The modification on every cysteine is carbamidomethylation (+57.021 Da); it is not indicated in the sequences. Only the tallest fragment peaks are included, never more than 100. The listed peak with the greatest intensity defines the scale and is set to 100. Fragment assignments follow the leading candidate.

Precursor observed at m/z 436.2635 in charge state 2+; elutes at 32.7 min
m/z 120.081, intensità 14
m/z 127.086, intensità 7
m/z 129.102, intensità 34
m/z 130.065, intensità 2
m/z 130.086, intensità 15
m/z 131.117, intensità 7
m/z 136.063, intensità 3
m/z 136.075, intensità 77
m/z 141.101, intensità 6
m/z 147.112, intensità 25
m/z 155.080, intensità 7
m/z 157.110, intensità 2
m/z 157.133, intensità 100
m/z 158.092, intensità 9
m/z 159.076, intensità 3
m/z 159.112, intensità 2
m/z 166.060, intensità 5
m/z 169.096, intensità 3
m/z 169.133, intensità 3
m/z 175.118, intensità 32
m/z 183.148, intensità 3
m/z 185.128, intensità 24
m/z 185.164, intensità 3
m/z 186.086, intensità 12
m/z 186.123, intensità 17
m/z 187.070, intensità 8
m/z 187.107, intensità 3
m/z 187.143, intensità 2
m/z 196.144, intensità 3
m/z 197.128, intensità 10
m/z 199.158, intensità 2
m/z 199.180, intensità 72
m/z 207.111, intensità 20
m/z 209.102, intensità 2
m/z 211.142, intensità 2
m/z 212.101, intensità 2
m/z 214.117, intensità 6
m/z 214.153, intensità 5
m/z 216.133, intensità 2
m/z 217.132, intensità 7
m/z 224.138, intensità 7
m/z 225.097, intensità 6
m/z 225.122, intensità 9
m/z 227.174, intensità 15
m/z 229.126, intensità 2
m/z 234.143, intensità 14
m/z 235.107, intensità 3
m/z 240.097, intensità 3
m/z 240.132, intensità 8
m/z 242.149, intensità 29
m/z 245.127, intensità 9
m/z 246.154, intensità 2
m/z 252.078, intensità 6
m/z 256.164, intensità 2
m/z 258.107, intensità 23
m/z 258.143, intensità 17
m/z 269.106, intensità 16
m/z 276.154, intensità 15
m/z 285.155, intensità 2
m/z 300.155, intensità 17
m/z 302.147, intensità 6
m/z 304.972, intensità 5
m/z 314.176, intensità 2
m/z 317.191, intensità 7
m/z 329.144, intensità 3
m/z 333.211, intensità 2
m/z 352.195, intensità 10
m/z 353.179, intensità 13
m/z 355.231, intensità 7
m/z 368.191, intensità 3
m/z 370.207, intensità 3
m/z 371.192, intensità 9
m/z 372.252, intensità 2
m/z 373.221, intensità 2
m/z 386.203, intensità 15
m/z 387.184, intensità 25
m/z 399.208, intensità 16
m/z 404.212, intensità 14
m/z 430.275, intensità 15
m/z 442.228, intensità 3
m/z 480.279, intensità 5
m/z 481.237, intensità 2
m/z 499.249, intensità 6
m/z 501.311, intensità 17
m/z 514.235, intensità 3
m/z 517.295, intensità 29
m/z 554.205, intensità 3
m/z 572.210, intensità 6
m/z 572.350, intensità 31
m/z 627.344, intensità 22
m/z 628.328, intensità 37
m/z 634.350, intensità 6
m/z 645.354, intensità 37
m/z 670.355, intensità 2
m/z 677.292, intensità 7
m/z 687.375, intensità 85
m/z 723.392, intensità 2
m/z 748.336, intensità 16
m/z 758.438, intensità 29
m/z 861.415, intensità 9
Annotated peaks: y1-H2O = 129.102, y1-NH3 = 130.086, y1 = 147.112, a2 = 199.180, b2 = 227.174, y2-H2O = 258.143, y2 = 276.154, y5-H2O(2+) = 314.176, b3 = 355.231, QLQ internal = 370.207, y3-H2O = 386.203, y3-NH3 = 387.184, y3 = 404.212, QLQE internal = 499.249, y4 = 517.295, y5-H2O = 627.344, y5-NH3 = 628.328, y5 = 645.354, y6 = 758.438
Likeliest peptide: ILQLQEK, probability 75%; LLQIQEK, probability 20%
These differ only by I and L, which have the same mass.
Another precursor seems to contribute: AIDAALAAR (2+, m/z 436.25): y1 = 175.118, b2 = 185.128, y2 = 246.154, b3 = 300.155, y3 = 317.191, b4 = 371.192, y4 = 430.275, b5 = 442.228, y5 = 501.311, y6 = 572.350, y7 = 687.375

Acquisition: The sample was prepared from Mus musculus. The sample: material: male germ cells; fraction: fraction 2. The protease used was trypsin. The peptide ions were fragmented by HCD; the mass spectrometer was Q Exactive HF.